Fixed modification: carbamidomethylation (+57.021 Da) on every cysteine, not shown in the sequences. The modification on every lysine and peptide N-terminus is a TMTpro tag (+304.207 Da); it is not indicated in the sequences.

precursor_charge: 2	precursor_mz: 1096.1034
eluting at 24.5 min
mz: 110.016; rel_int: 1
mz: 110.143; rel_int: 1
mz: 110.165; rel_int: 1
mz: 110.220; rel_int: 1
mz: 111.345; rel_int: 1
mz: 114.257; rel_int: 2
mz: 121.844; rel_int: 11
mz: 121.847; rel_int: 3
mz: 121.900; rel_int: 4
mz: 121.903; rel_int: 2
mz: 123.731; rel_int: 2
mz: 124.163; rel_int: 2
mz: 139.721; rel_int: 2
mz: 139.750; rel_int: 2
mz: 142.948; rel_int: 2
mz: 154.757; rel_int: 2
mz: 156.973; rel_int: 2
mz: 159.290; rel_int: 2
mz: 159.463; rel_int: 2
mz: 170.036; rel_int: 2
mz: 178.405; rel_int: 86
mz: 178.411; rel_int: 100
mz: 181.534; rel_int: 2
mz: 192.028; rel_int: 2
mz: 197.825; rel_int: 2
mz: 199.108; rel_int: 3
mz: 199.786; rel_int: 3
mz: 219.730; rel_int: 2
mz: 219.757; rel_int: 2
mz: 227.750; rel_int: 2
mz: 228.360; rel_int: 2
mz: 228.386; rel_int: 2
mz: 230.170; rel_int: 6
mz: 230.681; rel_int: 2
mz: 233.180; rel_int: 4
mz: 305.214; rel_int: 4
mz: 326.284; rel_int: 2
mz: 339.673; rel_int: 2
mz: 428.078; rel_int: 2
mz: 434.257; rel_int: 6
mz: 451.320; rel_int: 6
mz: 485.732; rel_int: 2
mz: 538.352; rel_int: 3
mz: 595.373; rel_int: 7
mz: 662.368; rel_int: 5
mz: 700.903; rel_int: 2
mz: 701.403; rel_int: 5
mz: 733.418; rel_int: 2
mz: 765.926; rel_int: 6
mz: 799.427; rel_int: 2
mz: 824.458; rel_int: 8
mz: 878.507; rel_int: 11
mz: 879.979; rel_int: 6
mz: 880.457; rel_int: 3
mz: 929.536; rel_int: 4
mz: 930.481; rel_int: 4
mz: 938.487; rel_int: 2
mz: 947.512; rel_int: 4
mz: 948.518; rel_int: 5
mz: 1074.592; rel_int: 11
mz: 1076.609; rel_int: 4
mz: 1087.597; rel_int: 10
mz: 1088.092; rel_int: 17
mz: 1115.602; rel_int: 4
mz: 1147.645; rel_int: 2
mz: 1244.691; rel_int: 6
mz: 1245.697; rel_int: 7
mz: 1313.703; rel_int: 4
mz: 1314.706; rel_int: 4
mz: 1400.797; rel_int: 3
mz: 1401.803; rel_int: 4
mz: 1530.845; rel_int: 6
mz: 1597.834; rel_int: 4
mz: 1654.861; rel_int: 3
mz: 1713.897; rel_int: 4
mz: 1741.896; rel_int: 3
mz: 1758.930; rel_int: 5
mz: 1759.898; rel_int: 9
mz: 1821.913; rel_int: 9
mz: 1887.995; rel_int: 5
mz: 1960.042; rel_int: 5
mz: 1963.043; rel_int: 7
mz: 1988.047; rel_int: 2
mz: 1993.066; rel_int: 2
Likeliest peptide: EVEERPAPTPWGSK, probability 99%
Mods: only the fixed ones
Monoisotopic mass: 2190.1930 Da
Error: -0.3 ppm
Explained intensity: 23%
Backbone bonds with an ion: 10 of 13
Source protein: Actin-related protein 2/3 complex subunit 1B (ARPC1B, O15143)
Position in protein: 175-188
Peaks accounted for:
cleaved tag 305.214
b1 434.257
y1 451.320
y2 538.352
y3 595.373
b3 662.368
y10 2+ 700.903
y5 878.507
b5-NH3 930.481
b5 947.512
y7 1076.609
precursor-NH3 2+ 1087.597
precursor-NH3 2+ isotope 1088.092
b7 1115.602
y8 1147.645
y9 1244.691
y9 isotope 1245.697
b9 1313.703
b9 isotope 1314.706
y10 1400.797
y10 isotope 1401.803

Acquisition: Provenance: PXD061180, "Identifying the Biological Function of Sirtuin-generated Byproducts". The sample was taken from Homo sapiens. The sample: strain: HCT116; material: cell lysate; extract: soluble fraction after 48-58 °C heat gradient; multiplexed treatments: water control, O-acetyl-ADP-ribose, ADP-ribose, nicotinamide, NAD, AMP (1 mM each). The protease used was trypsin. Acquired on Orbitrap Fusion Lumos with HCD.